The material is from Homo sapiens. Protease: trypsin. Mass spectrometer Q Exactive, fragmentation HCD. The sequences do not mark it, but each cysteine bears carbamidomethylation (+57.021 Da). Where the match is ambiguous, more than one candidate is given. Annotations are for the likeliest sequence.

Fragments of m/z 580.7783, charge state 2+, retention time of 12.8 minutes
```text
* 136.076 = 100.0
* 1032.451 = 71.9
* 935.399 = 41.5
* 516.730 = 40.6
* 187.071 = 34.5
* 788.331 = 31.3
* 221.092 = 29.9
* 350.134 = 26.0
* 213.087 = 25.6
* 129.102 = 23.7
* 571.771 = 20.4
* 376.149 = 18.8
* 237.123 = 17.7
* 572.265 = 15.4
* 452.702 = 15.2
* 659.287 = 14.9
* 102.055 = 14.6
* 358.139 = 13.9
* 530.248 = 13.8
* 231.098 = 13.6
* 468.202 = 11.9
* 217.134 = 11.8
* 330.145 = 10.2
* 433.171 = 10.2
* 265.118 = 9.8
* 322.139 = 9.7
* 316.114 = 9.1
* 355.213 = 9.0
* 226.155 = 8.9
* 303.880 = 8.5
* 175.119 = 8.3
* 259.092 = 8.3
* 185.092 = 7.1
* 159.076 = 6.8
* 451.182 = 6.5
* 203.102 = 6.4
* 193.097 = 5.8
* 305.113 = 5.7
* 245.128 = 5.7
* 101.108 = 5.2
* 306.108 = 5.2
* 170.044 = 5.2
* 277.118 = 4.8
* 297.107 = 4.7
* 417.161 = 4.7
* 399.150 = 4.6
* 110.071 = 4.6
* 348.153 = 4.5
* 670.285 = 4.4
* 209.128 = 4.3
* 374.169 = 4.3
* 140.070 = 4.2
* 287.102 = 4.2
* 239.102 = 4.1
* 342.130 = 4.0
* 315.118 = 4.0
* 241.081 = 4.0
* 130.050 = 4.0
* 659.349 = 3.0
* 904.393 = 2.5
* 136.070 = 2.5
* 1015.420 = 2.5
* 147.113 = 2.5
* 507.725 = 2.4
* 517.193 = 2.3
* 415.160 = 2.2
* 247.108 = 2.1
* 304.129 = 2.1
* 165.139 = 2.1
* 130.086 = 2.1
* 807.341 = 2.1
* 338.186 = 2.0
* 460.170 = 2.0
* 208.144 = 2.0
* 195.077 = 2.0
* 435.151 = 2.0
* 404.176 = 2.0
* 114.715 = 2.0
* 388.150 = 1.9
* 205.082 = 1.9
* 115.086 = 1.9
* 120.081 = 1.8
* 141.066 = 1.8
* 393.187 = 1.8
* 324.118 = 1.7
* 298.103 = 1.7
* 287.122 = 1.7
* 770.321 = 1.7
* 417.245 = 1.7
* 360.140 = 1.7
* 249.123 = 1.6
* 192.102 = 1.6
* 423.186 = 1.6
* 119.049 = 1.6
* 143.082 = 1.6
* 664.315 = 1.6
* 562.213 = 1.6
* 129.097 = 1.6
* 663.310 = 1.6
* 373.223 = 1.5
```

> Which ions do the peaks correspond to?
175.119 y1; 393.187 y2; 530.248 y3; 659.287 y4; 330.145 y4++; 788.331 y5; 935.399 y6; 468.202 y6++; 1032.451 y7; 516.730 y7++; 226.155 b2; 373.223 b3; 770.321 y5-H2O; 1015.420 y7-NH3; 507.725 y7-H2O++; 208.144 b2-H2O; 209.128 b2-NH3; 355.213 b3-H2O; 101.108 a1; 571.771 parent-H2O++; 572.265 parent-NH3++; 374.169 int(PFE); 102.055 imm. E; 110.071 imm. H; 120.081 imm. F

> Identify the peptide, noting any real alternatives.
- KPFEEHW[Dioxidation]R [90%]

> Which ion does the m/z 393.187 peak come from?
The ion at m/z 393.187 is y2, corresponding to the last 2 residues (WR), charge 1+.

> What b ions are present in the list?
b2 and b3.